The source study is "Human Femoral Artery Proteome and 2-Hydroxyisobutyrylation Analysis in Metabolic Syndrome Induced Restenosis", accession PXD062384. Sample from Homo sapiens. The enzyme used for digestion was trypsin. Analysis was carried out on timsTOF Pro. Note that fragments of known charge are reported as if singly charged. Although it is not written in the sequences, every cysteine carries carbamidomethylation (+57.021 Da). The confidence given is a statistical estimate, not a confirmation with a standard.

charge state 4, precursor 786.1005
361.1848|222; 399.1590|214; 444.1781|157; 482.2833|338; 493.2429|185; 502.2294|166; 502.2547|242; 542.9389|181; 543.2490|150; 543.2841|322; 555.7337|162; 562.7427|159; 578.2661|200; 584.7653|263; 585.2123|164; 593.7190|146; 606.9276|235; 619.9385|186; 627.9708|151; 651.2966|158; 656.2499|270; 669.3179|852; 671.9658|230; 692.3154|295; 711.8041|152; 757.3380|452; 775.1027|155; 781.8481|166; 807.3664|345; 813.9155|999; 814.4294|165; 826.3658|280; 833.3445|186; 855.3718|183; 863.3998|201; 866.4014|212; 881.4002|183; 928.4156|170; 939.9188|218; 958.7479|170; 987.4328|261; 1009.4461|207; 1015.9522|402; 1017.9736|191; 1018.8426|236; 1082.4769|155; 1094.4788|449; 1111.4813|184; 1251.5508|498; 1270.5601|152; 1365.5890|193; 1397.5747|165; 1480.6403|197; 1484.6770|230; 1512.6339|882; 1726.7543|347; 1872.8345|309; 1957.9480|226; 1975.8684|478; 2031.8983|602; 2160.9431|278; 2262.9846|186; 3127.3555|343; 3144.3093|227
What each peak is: 493.2429 (y5), 1009.4461 (y9), 692.3154 (y12²⁺), 1512.6339 (y13), 1872.8345 (y16), 987.4328 (y17²⁺), 1015.9522 (y18²⁺), 669.3179 (b5), 881.4002 (b7), 1111.4813 (b9), 584.7653 (b10²⁺), 2031.8983 (b17), 1365.5890 (y12-H2O), 928.4156 (y16-NH3²⁺), 651.2966 (b5-H2O), 863.3998 (b7-H2O), 1251.5508 (b11-H2O), 757.3380 (b13-NH3²⁺), 781.8481 (precursor-NH3⁴⁺), 361.1848 (internal-FNV)
Interpretation: TLHMWPDTEGTFNVECLTTDHYTGGMK, 90%
Elemental formula: C136H201N35O45S3
Theoretical neutral mass: 3140.3678 Da
Share of listed intensity explained: 39%
Organism: Homo sapiens
Peptide ends: one end was not made by the enzyme